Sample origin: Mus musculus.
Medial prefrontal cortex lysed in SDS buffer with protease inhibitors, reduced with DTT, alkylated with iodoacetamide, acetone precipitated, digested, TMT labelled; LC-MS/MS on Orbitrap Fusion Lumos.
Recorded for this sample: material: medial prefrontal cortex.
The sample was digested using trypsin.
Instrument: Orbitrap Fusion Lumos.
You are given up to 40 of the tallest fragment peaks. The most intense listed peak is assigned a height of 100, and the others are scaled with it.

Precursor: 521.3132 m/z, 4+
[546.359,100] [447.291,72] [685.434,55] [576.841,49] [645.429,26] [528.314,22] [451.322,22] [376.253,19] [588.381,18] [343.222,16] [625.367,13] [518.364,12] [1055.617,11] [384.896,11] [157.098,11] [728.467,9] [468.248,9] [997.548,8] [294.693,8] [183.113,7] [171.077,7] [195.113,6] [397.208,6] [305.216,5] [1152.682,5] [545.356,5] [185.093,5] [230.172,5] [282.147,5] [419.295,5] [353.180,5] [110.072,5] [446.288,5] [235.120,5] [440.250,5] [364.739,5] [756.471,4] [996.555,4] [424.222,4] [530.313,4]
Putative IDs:
* [+304.2071]-AAVVTSPPPTTAPHK[+304.2071] | very strong
Modifications: a TMTpro tag on the N-terminus and a TMTpro tag on K15; Theoretical neutral mass: 2081.2130 Da; Precursor mass error: +5.1 ppm; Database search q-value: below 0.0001; Source protein: Alpha-adducin (Add1, Q9QYC0); Precursor neutral mass: 2081.224 Da; Residues whose order the peaks leave open: T5-S6, P9-T11
Identified fragments: 110.072 is imm. H | 157.098 is int. SP-CO | 185.093 is int. SP | 195.113 is int. PP | 235.120 is int. PH | 282.147 is int. SPP | 294.693 is y(2)^2+ | 305.216 is intact tag | 343.222 is y(3)^2+ | 376.253 is b(1) | 384.896 is y(8)^3+ | 397.208 is int. PPTT | 419.295 is a(2) | 447.291 is b(2) | 451.322 is y(1) | 468.248 is int. PPTTA | 518.364 is a(3) | 528.314 is y(7)^2+ | 546.359 is b(3) | 576.841 is y(8)^2+ | 588.381 is y(2) | 625.367 is y(9)^2+ | 645.429 is b(4) | 685.434 is y(3) | 728.467 is b(5)-H2O | 756.471 is y(4) | 1055.617 is y(7) | 1152.682 is y(8)